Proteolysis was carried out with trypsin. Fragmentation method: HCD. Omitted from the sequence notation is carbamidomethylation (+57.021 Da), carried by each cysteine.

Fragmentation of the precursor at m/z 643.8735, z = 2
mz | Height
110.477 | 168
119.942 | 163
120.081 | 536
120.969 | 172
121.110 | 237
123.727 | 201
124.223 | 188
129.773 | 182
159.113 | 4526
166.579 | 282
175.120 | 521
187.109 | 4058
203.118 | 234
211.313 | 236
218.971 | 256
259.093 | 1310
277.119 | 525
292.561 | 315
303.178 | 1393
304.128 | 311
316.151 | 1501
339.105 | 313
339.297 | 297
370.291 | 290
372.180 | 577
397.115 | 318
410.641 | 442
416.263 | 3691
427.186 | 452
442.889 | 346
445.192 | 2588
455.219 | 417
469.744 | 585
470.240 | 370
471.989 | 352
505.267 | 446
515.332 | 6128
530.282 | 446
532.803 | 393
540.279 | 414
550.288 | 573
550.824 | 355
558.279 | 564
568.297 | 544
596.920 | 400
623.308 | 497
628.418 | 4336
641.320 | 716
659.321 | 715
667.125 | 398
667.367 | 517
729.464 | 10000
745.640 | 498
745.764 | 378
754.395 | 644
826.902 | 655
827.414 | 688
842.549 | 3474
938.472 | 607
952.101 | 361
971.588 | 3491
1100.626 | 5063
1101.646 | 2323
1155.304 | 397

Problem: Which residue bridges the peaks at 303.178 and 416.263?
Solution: The difference is 113.085, which corresponds to leucine or isoleucine (L/I), residue mass 113.084.

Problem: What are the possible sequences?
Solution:
#1 SVQ[Deamidated]ELTIVLQR, confident

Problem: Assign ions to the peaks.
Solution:
y6: 729.46
y4: 515.33
y9: 1100.63
a2: 159.11
y5: 628.42
b2: 187.11
y3: 416.26
y8: 971.59
y7: 842.55
b4: 445.19
b3: 316.15
y2: 303.18
int(Q[Deamidated]E): 259.09
b6-H2O: 641.32
b6: 659.32
b7-H2O: 754.40
int(Q[Deamidated]EL): 372.18
b5: 558.28
y1: 175.12
b4-H2O: 427.19
a5: 530.28
y9++: 550.82

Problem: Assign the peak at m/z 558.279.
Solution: m/z 558.279, ion b5, the first 5 residues (SVQEL), charge 1+.

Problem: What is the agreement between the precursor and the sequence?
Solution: The error is +6.4 ppm relative to the theoretical m/z of 643.8694.

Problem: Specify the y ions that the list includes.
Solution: y1, y2, y3, y4, y5, y6, y7, y8 and y9.